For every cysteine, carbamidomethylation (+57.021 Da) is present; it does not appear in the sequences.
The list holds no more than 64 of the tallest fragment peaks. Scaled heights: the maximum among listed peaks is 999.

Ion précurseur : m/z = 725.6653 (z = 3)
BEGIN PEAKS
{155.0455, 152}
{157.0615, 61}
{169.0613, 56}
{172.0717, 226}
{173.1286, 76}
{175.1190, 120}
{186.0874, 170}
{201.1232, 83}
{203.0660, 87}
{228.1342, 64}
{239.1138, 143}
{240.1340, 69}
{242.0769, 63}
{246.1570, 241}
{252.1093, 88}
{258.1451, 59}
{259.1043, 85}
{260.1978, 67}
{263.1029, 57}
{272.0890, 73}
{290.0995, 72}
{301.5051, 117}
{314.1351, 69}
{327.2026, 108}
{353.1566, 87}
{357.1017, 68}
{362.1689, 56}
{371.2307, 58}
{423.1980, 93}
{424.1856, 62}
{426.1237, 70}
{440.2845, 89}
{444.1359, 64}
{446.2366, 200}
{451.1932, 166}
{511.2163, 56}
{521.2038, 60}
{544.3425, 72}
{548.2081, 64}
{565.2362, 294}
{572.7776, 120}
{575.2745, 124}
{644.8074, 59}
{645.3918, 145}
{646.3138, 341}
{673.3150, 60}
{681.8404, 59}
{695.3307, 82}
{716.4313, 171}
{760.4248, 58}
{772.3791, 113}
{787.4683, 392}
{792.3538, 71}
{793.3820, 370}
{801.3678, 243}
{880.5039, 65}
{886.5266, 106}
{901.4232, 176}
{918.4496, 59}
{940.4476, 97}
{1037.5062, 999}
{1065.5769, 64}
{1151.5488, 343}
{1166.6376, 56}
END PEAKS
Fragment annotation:
ion	m/z
b2-NH3	155.0455
b2	172.0717
internal SL-CO	173.1286
y1	175.1190
internal SL	201.1232
internal SD	203.0660
internal TH	239.1138
b3-NH3	242.0769
y2	246.1570
internal HN	252.1093
b3	259.1043
internal SDS-H2O	272.0890
internal SDS	290.0995
internal PDT	314.1351
internal THN	353.1566
b4-NH3	357.1017
b5-NH3	444.1359
y4	446.2366
internal PDTH	451.1932
internal PDTHN	565.2362
y5	575.2745
y11²⁺	644.8074
y6	646.3138
y12²⁺	695.3307
y7	793.3820
y14²⁺	801.3678
y16²⁺	901.4232
y8	940.4476
y9	1037.5062
y10	1151.5488
Candidates:
1. GNSDSLPDTHNPFFAEAEAR: confident, 99%
Monoisotopic mass: 2173.9665 Da
Precursor error: +3.5 ppm
Bond coverage: 15 of 19
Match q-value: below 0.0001
Protein match: Acetyl-CoA C-acetyltransferase (OGH68_14165, A0ABY6I6G3)
Looks chimeric with: KGETEQVEKDFVAATGVQLK (3+, m/z 726.39): y2 260.1978, y5 544.3425, y6 645.3918, b6 673.3150, y7 716.4313, b7 772.3791, y8 787.4683

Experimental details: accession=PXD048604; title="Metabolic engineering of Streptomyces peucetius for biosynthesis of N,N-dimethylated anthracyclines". Material from Streptomyces peucetius subsp. caesius was analysed. Digestion was done with trypsin. These are HCD spectra acquired on Q Exactive HF.